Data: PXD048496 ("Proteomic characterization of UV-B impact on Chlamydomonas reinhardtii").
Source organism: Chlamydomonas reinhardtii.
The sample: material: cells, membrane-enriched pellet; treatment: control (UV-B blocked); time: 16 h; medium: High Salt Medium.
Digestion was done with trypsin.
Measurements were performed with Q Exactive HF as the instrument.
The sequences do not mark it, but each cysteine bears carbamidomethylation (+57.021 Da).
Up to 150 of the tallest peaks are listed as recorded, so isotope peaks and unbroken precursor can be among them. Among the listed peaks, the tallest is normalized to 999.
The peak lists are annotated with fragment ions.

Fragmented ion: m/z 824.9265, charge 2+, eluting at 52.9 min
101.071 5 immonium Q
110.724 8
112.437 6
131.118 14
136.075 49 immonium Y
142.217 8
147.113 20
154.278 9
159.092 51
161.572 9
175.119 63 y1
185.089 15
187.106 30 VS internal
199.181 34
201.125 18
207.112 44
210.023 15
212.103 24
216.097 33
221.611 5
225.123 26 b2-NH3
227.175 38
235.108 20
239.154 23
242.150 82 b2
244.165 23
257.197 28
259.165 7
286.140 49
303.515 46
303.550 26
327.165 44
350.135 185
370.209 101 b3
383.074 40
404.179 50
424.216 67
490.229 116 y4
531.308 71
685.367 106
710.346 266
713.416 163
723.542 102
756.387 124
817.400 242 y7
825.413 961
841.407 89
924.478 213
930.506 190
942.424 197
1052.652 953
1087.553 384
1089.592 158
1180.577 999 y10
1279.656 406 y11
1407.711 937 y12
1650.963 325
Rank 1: LQQVSYLVLDEADR, highly likely, 90%
Mods: none
Chemical formula: C72H117N19O25
Precursor error: -5.1 ppm
Intensity explained: 37%
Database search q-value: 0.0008
Source protein: RNA helicase (CHLRE_01g021600v5, A0A2K3E652)
Neutral mass: 1647.838 Da